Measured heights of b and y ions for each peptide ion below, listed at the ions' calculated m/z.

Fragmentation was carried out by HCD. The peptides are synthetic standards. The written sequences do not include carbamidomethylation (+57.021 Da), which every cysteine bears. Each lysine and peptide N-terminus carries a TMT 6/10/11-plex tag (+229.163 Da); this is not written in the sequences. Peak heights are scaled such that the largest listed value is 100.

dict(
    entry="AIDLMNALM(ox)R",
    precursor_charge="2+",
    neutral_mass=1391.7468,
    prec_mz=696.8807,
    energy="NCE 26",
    masses=[175.119, 301.207, 322.154, 414.291, 529.318, 620.318, 642.402, 751.359, 773.443, 864.443, 887.486, 958.523, 979.470, 1071.607, 1092.554, 1218.642],
    heights=[24, 30, 3, 20, 100, 3, 14, 5, 10, 50, 11, 20, 11, 19, 11, 12],
    ion=["y1", "b1", "y2", "b2", "b3", "y5", "b4", "y6", "b5", "y7", "b6", "b7", "y8", "b8", "y9", "b9"]
)

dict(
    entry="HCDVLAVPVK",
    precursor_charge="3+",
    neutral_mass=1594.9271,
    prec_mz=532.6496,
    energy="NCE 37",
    masses=[264.134, 286.702, 321.647, 367.229, 371.181, 376.276, 427.723, 463.242, 475.344, 527.260, 572.397, 642.287, 671.465, 741.355, 742.502, 854.439, 925.476, 1024.545],
    heights=[2, 22, 67, 7, 67, 44, 20, 5, 23, 2, 100, 34, 6, 39, 3, 20, 24, 3],
    ion=["b2 2+", "y3 2+", "b3 2+", "b1", "b4 2+", "y1", "b5 2+", "b6 2+", "y2", "b2", "y3", "b3", "y4", "b4", "y5", "b5", "b6", "b7"]
)

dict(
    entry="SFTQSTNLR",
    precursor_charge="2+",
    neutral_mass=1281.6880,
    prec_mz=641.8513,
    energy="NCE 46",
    masses=[175.119, 288.203, 317.202, 402.246, 410.220, 464.271, 503.294, 565.318, 590.326, 693.377, 718.384, 780.409, 819.432, 881.457, 966.500, 995.500],
    heights=[100, 12, 41, 8, 1, 40, 6, 39, 9, 29, 6, 16, 9, 6, 7, 6],
    ion=["y1", "y2", "b1", "y3", "y7 2+", "b2", "y4", "b3", "y5", "b4", "y6", "b5", "y7", "b6", "y8", "b7"]
)

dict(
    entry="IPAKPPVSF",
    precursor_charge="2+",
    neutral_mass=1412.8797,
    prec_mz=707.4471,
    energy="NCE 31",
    masses=[343.254, 434.805, 449.239, 483.331, 511.344, 536.324, 546.292, 581.392, 624.908, 868.602, 903.550, 974.587, 1071.640],
    heights=[100, 18, 2, 3, 3, 10, 48, 35, 14, 13, 6, 2, 99],
    ion=["b1", "b4 2+", "y4", "b5 2+", "b3", "y8 2+", "y5", "b7 2+", "b8 2+", "b4", "y6", "y7", "y8"]
)

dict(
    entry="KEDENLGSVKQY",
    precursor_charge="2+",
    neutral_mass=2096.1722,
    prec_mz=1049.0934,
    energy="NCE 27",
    masses=[831.498, 894.527, 958.556, 1266.689],
    heights=[50, 75, 100, 50],
    ion=["b3", "b10 2+", "b11 2+", "y9"]
)

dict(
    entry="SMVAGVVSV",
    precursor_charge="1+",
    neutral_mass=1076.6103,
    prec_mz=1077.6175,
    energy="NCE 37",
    masses=[205.118, 317.202, 448.243, 547.311, 618.348, 675.370, 774.438, 873.507, 960.539],
    heights=[2, 42, 90, 66, 47, 100, 36, 9, 2],
    ion=["y2", "b1", "b2", "b3", "b4", "b5", "b6", "b7", "b8"]
)

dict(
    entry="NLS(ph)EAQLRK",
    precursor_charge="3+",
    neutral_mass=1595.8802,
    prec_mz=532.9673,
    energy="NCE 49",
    masses=[266.692, 323.234, 344.213, 376.276, 387.263, 422.782, 457.297, 487.303, 532.377],
    heights=[2, 4, 99, 100, 4, 30, 29, 19, 4],
    ion=["y2 2+", "y3 2+", "b1", "y1", "y4 2+", "y5 2+", "b2", "y6 2+", "y2"]
)

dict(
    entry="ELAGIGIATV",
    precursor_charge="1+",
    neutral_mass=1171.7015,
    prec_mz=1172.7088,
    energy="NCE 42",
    masses=[219.134, 359.213, 472.297, 543.334, 600.355, 713.440, 770.461, 883.545],
    heights=[2, 100, 53, 46, 67, 12, 19, 2],
    ion=["y2", "b1", "b2", "b3", "b4", "b5", "b6", "b7"]
)